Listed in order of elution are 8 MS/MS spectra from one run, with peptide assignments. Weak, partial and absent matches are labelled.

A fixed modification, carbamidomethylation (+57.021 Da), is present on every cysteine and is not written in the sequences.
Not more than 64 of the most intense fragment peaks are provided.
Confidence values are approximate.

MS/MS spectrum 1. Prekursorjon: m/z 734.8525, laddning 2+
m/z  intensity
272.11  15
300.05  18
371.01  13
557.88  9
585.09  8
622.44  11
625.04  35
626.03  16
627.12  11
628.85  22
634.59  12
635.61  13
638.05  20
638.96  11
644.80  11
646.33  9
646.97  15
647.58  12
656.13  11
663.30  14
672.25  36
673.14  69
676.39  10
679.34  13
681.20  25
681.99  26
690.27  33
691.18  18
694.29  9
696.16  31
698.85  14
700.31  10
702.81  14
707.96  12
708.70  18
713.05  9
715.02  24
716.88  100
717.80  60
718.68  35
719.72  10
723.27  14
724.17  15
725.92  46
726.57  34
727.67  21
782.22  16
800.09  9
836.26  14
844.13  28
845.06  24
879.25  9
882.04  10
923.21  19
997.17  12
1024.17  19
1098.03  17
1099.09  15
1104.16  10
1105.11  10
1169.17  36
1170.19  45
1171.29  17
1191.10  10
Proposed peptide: WLATDKEPYSTSA
Match confidence: almost certain, 99%
PTMs: none
Bonds covered: 8 of 12
Measured neutral mass: 1467.690 Da
Specificity: one end was not made by the enzyme
Stretches of unproven order: W1-L2, P8-Y9, S10-S12
Fragment annotation: 725.92 is p-H2O++; 1169.17 is y11; 625.04 is y6; 726.57 is p-NH3++; 690.27 is b12++; 844.13 is b7; 715.02 is b6; 923.21 is b8-H2O; 300.05 is b2; 626.03 is y6 iso1; 371.01 is b3; 997.17 is y9; 1104.16 is b9; 882.04 is y8; 585.09 is y11++

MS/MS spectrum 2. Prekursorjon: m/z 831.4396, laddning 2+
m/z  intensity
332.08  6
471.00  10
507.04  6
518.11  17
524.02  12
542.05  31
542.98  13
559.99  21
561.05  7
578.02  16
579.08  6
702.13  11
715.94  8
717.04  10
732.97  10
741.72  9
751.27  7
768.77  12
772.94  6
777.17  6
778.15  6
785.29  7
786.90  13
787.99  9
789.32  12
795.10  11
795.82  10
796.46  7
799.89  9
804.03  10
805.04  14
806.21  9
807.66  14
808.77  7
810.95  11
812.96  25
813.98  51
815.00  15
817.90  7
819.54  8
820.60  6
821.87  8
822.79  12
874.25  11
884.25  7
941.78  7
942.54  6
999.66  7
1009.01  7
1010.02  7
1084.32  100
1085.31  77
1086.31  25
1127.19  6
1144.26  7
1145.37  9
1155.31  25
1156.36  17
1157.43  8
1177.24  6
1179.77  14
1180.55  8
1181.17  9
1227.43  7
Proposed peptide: SSSSSAAPITAAISVGQK
Match confidence: about even, 60%
Competing matches: anything else, about even, 40%
Measured neutral mass: 1660.865 Da
Fragment annotation: 1084.32 is y11; 1085.31 is y11 iso1; 1155.31 is y12; 559.99 is b7-H2O; 518.11 is y5; 1156.36 is y12 iso1; 578.02 is b7; 874.25 is y9; 702.13 is y7; 561.05 is b7-H2O iso1; 1144.26 is b13; 507.04 is b6; 579.08 is b7 iso1; 332.08 is y3

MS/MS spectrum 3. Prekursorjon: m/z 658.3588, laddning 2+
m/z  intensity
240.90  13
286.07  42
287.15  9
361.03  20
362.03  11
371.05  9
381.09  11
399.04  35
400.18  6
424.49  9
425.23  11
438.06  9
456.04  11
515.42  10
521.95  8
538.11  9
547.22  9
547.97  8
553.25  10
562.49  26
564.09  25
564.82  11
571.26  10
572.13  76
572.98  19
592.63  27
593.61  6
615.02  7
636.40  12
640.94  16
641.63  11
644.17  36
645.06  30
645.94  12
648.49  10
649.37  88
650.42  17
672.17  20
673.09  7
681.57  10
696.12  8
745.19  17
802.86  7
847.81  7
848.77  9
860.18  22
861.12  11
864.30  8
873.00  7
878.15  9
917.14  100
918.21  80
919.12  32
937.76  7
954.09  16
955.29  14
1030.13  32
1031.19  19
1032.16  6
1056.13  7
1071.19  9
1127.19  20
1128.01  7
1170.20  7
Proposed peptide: TALLGDTPSVDVK
Match confidence: almost certain, 99%
PTMs: none
Bonds covered: 8 of 12
Measured neutral mass: 1314.703 Da
Specificity: one end was not made by the enzyme
Stretches of unproven order: T1-A2, S9-V10, D11-K13
Fragment annotation: 917.14 is y9; 649.37 is p-H2O++; 572.13 is y11++; 286.07 is b3; 644.17 is y6; 399.04 is b4; 860.18 is y8; 672.17 is b7; 361.03 is y3; 745.19 is y7; 456.04 is b5; 861.12 is y8 iso1; 381.09 is b4-H2O; 547.22 is y5; 438.06 is b5-H2O; 371.05 is a4; 673.09 is b7 iso1; 400.18 is b4 iso1

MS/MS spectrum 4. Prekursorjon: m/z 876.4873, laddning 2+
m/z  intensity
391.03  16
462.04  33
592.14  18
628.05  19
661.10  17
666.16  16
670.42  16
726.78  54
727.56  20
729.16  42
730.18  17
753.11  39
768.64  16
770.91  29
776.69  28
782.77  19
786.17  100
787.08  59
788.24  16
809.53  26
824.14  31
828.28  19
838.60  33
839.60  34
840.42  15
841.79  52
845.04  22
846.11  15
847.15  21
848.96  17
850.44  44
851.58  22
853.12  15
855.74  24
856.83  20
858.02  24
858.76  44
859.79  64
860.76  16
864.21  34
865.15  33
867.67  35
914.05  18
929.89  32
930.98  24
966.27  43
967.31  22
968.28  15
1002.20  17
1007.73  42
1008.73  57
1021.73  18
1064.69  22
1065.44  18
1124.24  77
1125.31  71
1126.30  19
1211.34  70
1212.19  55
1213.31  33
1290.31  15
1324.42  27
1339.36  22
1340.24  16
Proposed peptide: ISVIQSPLQGPGLAESR
Match confidence: almost certain, 99%
PTMs: none
Bonds covered: 9 of 16
Measured neutral mass: 1750.960 Da
Stretches of unproven order: I1-V3, P7-L8, P11-L13, E15-R17
Fragment annotation: 786.17 is y8; 1124.24 is y11; 1211.34 is y12; 787.08 is y8 iso1; 1212.19 is y12 iso1; 726.78 is y14++; 966.27 is b9; 729.16 is y7; 867.67 is p-H2O++; 462.04 is y4; 967.31 is b9 iso1; 1339.36 is y13; 628.05 is b6; 914.05 is y9; 730.18 is y7 iso1; 391.03 is y3; 1340.24 is y13 iso1; 670.42 is y13++

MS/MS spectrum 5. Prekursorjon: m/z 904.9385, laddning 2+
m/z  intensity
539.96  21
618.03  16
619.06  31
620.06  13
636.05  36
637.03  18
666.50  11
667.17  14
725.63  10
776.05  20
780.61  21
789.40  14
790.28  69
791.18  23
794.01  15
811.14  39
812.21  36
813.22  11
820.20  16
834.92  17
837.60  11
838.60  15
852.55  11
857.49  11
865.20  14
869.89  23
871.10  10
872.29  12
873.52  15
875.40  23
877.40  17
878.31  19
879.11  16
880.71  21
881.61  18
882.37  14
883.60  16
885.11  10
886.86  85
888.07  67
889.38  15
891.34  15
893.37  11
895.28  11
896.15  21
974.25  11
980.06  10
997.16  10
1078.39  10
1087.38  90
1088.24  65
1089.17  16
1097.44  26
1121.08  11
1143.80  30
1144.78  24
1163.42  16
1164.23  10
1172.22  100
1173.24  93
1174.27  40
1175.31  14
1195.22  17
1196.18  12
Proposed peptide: unknown
Measured neutral mass: 1807.862 Da

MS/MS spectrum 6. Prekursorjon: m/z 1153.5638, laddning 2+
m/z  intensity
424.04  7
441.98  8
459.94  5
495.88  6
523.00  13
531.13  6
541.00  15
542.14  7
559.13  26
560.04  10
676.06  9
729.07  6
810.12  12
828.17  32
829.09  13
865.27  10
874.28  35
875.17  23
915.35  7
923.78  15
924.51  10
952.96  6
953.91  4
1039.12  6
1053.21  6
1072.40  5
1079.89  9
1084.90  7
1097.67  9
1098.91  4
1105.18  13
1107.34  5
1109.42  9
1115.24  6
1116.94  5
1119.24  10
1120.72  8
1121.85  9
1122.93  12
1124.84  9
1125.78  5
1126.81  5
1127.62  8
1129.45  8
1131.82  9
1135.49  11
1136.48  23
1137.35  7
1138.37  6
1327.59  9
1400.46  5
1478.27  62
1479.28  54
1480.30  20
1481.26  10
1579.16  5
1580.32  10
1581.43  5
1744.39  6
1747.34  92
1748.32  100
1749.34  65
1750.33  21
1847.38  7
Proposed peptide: STAAEVPATPEVDNTFIETWK
Match confidence: more likely than not, 75%
Competing matches: anything else, less likely, 25%
Measured neutral mass: 2305.113 Da
Fragment annotation: 1478.27 is y12; 1479.28 is y12 iso1; 874.28 is y15++; 828.17 is b9; 559.13 is b6; 1136.48 is y9-NH3; 923.78 is y16++; 541.00 is b6-H2O; 829.09 is b9 iso1; 810.12 is b9-H2O; 1135.49 is b12-H2O or y9-H2O; 865.27 is y15-H2O++; 924.51 is y7; 560.04 is b6 iso1; 676.06 is y5; 441.98 is b5-H2O; 1137.35 is y9-NH3 iso1; 542.14 is b6-H2O iso1; 531.13 is a6; 459.94 is b5

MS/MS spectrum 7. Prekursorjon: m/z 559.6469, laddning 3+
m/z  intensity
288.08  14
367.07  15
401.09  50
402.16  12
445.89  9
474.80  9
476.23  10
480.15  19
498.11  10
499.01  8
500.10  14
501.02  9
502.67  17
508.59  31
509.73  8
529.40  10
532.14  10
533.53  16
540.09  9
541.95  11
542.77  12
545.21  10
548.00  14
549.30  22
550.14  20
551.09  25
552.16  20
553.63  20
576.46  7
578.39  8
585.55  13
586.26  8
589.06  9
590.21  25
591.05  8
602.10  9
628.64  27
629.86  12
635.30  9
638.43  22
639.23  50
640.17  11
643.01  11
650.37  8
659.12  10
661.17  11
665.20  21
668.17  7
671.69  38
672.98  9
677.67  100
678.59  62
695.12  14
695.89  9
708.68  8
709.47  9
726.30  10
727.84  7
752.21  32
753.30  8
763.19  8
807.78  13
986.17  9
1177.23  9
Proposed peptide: ISLALYDDTGAGVLIR
Match confidence: about even, 60%
Competing matches: anything else, about even, 40%
Measured neutral mass: 1675.919 Da
Fragment annotation: 639.23 is b13++; 401.09 is y3; 752.21 is b15++; 508.59 is y10++; 590.21 is y11++; 553.63 is p-H2O+++; 480.15 is b5-H2O; 367.07 is b4-H2O; 288.08 is y2; 695.12 is b14++; 500.10 is y4; 402.16 is y3 iso1; 661.17 is b6; 498.11 is b5; 589.06 is b12++; 668.17 is y7-NH3

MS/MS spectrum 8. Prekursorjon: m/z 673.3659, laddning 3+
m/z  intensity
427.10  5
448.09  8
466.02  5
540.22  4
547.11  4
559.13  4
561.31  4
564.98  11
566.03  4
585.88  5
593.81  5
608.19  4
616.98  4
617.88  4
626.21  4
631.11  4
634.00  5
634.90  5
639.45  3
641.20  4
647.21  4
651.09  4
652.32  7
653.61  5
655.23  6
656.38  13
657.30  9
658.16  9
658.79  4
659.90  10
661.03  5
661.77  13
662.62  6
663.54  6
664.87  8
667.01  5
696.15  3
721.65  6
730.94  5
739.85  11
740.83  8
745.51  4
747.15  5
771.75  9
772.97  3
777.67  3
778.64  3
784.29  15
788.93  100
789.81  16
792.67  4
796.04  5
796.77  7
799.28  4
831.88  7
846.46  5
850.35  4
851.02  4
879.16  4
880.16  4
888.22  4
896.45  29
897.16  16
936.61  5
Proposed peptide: LIQ(+0.98)AIEDLKLDSLVM(+15.99)GSR
Match confidence: almost certain, 98%
PTMs: deamidation on Q3 and oxidation on M15
Bonds covered: 7 of 17
Measured neutral mass: 2017.076 Da
Stretches of unproven order: Q3-A4, E6-D7, K9-L13, M15-R18
Fragment annotation: 896.45 is y16++; 897.16 is b8; 784.29 is b7; 661.77 is b12-H2O++; 739.85 is y13++; 564.98 is y5; 448.09 is y4-H2O; 427.10 is b4; 466.02 is y4; 540.22 is b5; 566.03 is y5 iso1

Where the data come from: Untargeted LC-MS runs of samples labelled Opuntia (prickly pear cactus), in two groups coded E and EndoR that were acquired on different occasions. The enzyme used for digestion was trypsin. Fragmentation was carried out by CID. Expect fragment mass errors of up to 0.5 m/z.